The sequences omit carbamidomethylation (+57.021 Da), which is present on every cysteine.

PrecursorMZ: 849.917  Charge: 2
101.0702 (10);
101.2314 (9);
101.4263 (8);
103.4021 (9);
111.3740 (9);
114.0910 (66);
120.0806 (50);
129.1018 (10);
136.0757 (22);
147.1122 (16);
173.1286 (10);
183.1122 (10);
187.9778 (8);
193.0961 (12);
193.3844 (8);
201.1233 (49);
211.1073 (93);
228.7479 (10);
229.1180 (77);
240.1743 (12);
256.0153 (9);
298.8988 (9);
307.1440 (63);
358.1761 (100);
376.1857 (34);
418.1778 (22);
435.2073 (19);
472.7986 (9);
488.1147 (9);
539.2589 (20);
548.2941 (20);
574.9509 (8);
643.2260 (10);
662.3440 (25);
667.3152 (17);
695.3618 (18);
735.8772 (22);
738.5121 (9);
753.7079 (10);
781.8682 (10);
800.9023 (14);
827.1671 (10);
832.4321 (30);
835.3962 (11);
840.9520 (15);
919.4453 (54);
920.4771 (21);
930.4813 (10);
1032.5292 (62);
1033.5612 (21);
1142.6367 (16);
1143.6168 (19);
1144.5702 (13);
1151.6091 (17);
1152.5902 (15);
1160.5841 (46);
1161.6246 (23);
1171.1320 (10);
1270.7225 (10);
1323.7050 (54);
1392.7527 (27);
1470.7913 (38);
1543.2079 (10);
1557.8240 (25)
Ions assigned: 147.11 y1 | 307.14 y2 | 435.21 y3 | 548.29 y4 | 695.36 y5 | 919.45 y7 | 1032.53 y8 | 1160.58 y9 | 735.88 y11^2 | 229.12 b2 | 376.19 b3 | 539.26 b4 | 667.32 b5 | 129.10 y1-18 | 418.18 y3-17 | 211.11 b2-18 | 358.18 b3-18 | 114.09 a1 | 201.12 a2 | 101.07 Q immonium | 120.08 F immonium | 136.08 Y immonium
Leading candidate: [Acetyl]-VSFYQLSHFLQCK (confidence 99%)
Molecular formula: C79H115N19O21S | Monoisotopic mass: 1697.8236 Da | Bonds covered: 10 of 12 | Source protein: Sarcoplasmic/endoplasmic reticulum calcium ATPase 2 (ATP2A2, P16615) | Organism: Homo sapiens

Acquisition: Sample: Homo sapiens. The digestion used trypsin. Fragmentation by HCD.